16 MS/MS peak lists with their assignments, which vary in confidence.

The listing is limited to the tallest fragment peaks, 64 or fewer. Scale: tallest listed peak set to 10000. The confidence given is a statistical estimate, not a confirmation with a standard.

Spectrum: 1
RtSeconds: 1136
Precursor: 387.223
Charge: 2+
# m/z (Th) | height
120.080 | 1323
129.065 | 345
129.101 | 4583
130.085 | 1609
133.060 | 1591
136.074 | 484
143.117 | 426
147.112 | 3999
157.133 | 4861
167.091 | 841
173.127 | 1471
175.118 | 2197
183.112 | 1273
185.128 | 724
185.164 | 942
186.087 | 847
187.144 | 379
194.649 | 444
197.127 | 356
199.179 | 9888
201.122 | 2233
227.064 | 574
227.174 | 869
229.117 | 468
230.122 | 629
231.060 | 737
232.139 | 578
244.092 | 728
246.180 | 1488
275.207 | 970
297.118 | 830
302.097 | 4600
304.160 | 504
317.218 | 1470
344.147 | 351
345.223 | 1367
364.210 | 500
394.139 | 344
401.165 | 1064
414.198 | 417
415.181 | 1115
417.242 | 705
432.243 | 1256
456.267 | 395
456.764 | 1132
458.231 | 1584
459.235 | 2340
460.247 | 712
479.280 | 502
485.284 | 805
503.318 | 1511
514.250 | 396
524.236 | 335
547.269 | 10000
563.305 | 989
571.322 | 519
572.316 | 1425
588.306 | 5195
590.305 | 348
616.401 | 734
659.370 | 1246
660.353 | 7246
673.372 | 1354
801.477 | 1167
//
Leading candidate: LIDDAVK - 98%
Identified fragments: y1 147.112, y2 246.180, y3 317.218, y4 432.243, y5 547.269, y6 660.353, b2 227.174, y1-H2O 129.101, y1-NH3 130.085, a2 199.179, int DDA 302.097, int DDAV 401.165, int IDDA 415.181

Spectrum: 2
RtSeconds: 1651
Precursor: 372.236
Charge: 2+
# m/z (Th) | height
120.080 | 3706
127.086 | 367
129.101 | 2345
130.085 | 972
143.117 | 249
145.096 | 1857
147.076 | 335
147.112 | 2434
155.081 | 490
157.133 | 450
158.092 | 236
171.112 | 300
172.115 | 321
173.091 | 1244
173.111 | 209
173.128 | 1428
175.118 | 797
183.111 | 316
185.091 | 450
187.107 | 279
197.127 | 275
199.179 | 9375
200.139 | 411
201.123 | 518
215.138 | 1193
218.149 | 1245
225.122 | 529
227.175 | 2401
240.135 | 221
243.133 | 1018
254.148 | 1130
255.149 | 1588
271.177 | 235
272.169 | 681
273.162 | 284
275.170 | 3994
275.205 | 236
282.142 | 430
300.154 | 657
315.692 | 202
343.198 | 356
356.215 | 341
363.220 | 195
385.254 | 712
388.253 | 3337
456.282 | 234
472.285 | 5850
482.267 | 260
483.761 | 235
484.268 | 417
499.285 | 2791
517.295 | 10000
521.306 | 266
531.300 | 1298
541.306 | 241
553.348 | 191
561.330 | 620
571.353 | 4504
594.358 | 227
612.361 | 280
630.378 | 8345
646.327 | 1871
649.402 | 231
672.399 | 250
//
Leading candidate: LLEIGAK - 95%
Identified fragments: y1 147.112, y2 218.149, y3 275.170, y4 388.253, y5 517.295, y6 630.378, y6++ 315.692, b2 227.175, b3 356.215, y1-H2O 129.101, y1-NH3 130.085, y2-H2O 200.139, y2-NH3 201.123, y5-H2O 499.285, a2 199.179, int IG-CO 143.117, int IG 171.112, int LE-CO 215.138, int LE-H2O 225.122, int LE 243.133, int EIG-H2O 282.142, int EIG 300.154

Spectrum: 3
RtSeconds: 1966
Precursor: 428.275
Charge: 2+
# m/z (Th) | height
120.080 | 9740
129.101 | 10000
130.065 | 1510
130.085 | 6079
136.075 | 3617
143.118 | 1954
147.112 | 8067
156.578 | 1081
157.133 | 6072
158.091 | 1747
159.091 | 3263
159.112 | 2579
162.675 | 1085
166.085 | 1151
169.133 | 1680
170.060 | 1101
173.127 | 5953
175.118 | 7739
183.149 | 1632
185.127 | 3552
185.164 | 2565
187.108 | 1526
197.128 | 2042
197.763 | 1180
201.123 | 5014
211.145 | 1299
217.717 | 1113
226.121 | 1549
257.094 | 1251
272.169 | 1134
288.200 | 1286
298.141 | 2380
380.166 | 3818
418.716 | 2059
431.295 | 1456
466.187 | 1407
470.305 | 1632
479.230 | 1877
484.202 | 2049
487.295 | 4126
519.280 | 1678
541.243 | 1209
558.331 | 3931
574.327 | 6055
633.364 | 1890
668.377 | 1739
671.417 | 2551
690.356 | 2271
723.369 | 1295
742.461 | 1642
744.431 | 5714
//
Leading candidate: IAIAALQR - 90%
Identified fragments: y1 175.118, y4 487.295, y5 558.331, y6 671.417, b2 185.127, y1-NH3 158.091, a2 157.133

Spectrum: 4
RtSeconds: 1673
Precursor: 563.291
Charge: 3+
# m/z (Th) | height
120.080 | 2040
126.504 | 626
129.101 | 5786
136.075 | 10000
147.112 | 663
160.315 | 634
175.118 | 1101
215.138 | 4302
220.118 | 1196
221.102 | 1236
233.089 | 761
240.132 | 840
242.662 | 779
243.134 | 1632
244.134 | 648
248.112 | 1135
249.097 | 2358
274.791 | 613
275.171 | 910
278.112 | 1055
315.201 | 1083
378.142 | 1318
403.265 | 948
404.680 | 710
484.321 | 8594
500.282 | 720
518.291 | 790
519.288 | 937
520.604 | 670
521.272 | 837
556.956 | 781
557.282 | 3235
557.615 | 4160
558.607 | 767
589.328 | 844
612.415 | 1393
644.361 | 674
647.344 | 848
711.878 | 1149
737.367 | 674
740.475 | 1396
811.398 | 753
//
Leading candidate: none found

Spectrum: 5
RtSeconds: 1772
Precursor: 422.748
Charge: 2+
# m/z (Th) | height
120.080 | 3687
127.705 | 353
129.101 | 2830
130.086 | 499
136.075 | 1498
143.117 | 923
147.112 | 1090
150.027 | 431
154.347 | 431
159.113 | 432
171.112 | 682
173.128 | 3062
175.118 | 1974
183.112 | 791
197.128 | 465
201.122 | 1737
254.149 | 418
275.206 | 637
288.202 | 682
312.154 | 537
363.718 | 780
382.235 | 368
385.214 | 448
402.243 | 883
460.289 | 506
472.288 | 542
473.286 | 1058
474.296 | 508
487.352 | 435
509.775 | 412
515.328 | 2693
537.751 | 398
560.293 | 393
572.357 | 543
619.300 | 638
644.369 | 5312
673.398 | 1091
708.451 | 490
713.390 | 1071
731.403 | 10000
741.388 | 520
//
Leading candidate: LSELNLR - 98%
Identified fragments: y1 175.118, y2 288.202, y3 402.243, y4 515.328, y5 644.369, y6 731.403, b2 201.122, y3-NH3 385.214, y6-H2O 713.390, b2-H2O 183.112, b3-H2O 312.154, a2 173.128

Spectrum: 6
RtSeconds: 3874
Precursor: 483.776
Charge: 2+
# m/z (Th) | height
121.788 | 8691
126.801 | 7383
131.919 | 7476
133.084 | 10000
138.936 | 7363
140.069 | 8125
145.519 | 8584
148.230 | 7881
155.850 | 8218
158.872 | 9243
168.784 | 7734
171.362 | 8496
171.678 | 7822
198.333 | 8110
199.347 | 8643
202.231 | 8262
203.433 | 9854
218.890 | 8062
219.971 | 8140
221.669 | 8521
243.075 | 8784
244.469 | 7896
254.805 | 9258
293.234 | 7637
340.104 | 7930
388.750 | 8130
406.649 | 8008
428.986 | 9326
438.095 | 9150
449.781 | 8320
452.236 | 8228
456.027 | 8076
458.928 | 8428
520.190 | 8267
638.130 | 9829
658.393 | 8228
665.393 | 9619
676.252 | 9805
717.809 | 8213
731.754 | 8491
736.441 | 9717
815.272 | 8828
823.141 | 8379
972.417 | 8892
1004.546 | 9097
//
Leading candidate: unidentified

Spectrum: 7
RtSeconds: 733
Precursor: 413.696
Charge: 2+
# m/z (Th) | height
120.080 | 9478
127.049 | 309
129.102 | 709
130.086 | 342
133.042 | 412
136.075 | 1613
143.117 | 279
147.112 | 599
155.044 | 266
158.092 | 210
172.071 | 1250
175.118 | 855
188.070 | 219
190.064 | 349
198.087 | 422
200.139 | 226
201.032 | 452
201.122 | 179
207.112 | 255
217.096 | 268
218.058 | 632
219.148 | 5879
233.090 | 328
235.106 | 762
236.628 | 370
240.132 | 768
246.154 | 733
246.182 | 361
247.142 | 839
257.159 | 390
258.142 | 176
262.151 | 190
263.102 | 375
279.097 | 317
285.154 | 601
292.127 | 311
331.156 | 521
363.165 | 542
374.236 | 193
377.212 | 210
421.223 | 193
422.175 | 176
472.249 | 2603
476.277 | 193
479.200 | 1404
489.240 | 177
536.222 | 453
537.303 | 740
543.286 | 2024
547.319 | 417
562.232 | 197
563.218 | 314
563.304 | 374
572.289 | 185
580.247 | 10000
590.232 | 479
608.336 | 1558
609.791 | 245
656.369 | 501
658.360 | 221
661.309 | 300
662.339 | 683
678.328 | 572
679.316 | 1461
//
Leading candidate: FVTGC[+57.0215]SR - 95%
Identified fragments: y1 175.118, y2 262.151, y3 422.175, y4 479.200, y5 580.247, y6 679.316, b2 247.142, y1-NH3 158.092, y5-H2O 562.232, y5-NH3 563.218, y6-H2O 661.309, y6-H2O++ 331.156, a2 219.148, int GC[+57.0215]-CO 190.064, int VT 201.122, int GC[+57.0215] 218.058, int VTG-H2O 240.132, int VTG 258.142, imm(F) 120.080, imm(C(cam)) 133.042

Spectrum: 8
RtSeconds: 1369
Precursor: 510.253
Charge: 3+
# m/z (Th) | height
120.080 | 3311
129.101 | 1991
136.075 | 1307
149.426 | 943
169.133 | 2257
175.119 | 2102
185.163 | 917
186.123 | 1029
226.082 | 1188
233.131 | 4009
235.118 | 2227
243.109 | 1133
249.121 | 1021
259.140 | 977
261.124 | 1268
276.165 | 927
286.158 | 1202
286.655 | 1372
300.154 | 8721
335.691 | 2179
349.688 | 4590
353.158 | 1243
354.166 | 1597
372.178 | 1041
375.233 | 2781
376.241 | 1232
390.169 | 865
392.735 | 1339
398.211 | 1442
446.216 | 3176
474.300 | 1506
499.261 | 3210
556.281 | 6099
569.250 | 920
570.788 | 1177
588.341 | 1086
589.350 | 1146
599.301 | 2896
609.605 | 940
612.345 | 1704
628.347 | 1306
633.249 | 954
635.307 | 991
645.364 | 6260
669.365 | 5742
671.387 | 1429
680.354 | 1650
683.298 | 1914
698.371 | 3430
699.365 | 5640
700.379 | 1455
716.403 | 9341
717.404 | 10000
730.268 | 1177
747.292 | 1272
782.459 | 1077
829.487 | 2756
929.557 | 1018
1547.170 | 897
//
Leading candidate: not identified

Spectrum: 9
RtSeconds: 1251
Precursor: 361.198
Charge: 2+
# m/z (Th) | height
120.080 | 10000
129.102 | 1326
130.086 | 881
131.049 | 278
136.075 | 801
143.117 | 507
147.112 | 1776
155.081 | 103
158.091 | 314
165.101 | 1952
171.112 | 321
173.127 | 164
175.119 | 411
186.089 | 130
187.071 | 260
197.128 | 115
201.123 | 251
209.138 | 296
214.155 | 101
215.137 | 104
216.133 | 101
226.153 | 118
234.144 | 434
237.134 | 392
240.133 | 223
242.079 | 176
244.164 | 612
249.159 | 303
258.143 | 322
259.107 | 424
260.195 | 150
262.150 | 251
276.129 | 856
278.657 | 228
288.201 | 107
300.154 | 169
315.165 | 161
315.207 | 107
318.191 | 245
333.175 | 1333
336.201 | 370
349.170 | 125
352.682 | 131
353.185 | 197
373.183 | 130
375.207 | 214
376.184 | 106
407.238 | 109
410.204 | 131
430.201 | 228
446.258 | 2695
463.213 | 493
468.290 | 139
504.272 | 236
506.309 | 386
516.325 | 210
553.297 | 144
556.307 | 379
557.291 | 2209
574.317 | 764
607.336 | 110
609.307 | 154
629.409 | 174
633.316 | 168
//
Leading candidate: unassigned

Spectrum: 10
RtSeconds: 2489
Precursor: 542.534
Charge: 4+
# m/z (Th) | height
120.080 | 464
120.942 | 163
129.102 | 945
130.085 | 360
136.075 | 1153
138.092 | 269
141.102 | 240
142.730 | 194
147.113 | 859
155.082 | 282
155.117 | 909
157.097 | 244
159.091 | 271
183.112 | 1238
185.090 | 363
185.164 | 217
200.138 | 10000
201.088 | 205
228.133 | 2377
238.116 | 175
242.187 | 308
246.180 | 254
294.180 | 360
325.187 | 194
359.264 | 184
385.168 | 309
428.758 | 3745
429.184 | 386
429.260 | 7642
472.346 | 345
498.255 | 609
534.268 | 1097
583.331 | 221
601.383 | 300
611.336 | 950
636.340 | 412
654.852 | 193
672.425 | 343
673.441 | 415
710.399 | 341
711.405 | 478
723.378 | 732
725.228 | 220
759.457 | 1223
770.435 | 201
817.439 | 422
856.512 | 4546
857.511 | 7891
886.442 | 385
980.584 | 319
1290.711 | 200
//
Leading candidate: unidentified

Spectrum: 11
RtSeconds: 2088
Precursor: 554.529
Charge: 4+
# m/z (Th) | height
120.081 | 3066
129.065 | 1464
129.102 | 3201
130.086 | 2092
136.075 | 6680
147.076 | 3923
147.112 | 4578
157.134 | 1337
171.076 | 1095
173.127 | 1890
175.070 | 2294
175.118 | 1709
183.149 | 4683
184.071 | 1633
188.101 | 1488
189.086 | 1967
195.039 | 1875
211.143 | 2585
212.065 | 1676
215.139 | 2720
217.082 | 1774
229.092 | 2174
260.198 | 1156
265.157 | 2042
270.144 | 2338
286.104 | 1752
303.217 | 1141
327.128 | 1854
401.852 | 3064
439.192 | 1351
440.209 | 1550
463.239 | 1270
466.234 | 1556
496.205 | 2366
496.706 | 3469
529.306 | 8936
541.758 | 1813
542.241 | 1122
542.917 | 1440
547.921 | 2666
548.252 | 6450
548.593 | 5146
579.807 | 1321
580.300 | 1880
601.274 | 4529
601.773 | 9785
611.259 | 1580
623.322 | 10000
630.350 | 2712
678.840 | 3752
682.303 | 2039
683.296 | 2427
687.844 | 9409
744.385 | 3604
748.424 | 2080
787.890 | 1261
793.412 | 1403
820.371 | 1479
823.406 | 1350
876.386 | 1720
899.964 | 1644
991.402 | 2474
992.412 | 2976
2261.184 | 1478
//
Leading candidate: NNSTDTSPHLILEYTPERK - 90%
Identified fragments: y1 147.112, y2 303.217, y4 529.306, y4++ 265.157, y5 630.350, y6 793.412, y12++ 748.424, y15++ 899.964, b2 229.092, y1-H2O 129.102, y1-NH3 130.086, b2-NH3 212.065, imm(Y) 136.075

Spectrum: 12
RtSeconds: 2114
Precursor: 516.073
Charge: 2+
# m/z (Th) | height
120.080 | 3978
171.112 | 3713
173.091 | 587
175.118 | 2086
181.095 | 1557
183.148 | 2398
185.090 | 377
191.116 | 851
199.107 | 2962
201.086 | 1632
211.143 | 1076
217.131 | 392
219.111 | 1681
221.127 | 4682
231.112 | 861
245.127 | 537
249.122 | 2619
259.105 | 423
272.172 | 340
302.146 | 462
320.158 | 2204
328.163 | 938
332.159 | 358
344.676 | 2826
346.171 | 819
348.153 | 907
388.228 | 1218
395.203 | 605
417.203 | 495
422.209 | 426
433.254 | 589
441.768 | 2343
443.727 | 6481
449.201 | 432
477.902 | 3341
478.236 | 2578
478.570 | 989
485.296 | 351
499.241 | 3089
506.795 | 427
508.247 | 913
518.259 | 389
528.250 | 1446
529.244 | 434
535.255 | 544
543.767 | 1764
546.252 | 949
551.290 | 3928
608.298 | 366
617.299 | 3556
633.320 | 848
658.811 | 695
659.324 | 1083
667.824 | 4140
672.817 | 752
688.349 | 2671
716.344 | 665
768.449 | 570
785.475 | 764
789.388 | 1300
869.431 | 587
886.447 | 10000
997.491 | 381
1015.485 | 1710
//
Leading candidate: no peptide assigned

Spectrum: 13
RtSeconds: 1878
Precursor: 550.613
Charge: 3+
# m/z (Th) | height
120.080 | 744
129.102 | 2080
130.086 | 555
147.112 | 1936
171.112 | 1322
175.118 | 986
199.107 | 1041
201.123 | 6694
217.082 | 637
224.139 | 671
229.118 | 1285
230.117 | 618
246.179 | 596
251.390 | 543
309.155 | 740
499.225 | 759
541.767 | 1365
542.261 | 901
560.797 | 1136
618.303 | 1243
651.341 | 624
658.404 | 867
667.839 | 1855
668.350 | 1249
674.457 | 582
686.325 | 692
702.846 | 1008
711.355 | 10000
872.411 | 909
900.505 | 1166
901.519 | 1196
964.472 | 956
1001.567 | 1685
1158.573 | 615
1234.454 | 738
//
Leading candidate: unassigned

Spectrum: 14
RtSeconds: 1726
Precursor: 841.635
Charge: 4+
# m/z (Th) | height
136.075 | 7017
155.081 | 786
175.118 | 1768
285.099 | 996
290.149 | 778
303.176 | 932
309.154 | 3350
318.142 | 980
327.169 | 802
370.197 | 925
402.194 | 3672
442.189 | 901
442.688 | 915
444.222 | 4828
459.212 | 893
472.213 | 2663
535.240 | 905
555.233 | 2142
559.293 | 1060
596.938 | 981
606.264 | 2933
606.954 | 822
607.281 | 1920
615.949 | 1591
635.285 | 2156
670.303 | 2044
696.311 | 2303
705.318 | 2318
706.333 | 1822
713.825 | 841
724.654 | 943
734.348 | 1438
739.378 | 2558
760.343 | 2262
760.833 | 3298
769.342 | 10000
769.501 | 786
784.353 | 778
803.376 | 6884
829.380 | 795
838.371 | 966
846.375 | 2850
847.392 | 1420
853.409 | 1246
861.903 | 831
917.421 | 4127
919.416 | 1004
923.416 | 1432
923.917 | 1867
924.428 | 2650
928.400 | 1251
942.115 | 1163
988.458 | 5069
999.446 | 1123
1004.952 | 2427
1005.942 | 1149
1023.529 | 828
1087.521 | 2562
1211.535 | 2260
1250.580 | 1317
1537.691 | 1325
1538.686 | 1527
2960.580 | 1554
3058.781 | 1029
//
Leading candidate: no confident match

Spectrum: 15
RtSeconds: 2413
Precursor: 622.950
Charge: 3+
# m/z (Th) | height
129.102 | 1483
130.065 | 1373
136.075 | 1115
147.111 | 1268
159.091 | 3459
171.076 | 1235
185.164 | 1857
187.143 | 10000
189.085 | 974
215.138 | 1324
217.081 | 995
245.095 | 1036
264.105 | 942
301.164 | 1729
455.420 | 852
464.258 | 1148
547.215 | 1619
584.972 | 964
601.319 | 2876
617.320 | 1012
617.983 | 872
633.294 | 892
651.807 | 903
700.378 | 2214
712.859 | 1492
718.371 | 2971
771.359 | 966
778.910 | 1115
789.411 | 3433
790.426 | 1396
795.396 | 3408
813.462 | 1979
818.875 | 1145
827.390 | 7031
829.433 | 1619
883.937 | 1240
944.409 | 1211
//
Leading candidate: TDC[+57.0215]GLPM[+15.9949]TWATENNLK - 90%
Identified fragments: y1 147.111, y5 617.320, y6 718.371, y7 789.411, b2 217.081, b5 547.215, y1-H2O 129.102, y11-H2O++ 651.807, a2 189.085, imm(W) 159.091

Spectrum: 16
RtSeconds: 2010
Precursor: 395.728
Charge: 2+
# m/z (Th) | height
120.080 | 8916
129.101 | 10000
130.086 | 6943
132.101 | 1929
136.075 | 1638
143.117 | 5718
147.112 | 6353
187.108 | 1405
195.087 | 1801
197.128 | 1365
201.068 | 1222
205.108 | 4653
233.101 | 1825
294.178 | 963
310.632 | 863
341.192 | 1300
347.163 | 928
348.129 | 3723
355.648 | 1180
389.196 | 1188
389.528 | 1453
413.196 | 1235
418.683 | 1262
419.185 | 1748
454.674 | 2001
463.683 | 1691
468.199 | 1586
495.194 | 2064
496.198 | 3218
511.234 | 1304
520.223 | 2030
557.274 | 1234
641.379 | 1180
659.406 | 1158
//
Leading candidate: not identified

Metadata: Organism(s): Caenorhabditis elegans. Recorded for this sample: material: embryos; treatment: heat stress (26 °C); extract: GFP-Trap immunoprecipitation. The proteins were cleaved with trypsin. How were the spectra acquired? On Orbitrap Exploris 480, using HCD.